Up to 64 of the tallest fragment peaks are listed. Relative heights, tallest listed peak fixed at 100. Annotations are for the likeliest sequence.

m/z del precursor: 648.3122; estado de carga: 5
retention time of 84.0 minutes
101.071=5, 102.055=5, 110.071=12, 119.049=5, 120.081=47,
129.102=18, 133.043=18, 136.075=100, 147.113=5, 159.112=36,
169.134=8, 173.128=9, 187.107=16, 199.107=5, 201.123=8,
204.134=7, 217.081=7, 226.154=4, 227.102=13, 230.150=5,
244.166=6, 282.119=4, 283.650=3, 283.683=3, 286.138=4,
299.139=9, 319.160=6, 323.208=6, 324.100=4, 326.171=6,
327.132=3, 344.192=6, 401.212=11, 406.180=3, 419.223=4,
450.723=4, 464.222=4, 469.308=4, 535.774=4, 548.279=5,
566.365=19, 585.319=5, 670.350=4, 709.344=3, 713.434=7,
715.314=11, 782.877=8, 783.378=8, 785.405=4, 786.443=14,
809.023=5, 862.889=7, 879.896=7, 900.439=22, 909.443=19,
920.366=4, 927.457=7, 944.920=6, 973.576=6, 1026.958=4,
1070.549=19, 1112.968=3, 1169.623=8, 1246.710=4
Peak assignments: y1 +K = 147.113, y5 = 419.223, y6^2+ +F = 283.650, y9 +PYT = 927.457, b2 +IS = 201.123, b7 = 785.405, b8 +D = 900.439, b8^2+ = 450.723, b10 +LG = 1070.549, b10^2+ = 535.774, b11 +V = 1169.623, b11^2+ = 585.319, y1-18 = 129.102, y2-18 = 230.150, y4-18 = 344.192, y5-18 = 401.212, y6-18 = 548.279, y9-18 = 909.443, y14-18^2+ = 709.344, y15-18^2+ = 782.877, y15-17^2+ = 783.378, y16-18^2+ = 862.889, y17-17^2+ = 944.920, a2 = 173.128, internal GSH = 282.119, internal DLG = 286.138, internal YY-28 = 299.139, internal YC(cam) = 324.100, internal YY = 327.132, Imm-Q = 101.071, Imm-E = 102.055, Imm-H = 110.071, Imm-F = 120.081, Imm-C(cam) = 133.043, Imm-Y = 136.075
Peptide: ISRVEAEDLGVYYC(cam)FQGSHVPYTFGGGTK (prob. 0.90)
PTMs: carbamidomethylation on C14
Calculated monoisotopic mass: 3236.5237 Da
Share of listed intensity explained: 64%
Backbone bonds with an ion: 9 of 28
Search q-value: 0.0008
Precursor neutral mass: 3236.525 Da

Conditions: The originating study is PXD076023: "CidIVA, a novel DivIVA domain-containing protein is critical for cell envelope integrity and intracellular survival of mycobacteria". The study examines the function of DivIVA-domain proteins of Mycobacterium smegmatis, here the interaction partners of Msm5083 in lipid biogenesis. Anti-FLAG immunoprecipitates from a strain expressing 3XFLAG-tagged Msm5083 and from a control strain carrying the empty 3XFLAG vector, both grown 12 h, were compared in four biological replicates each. Sample conditions: organism: Mycobacterium smegmatis; material: cell lysate immunoprecipitate; treatment: anti-FLAG pull-down; time: 12 h growth. The proteins had been digested by trypsin. Tandem mass spectra were obtained on orbitrap by means of HCD fragmentation.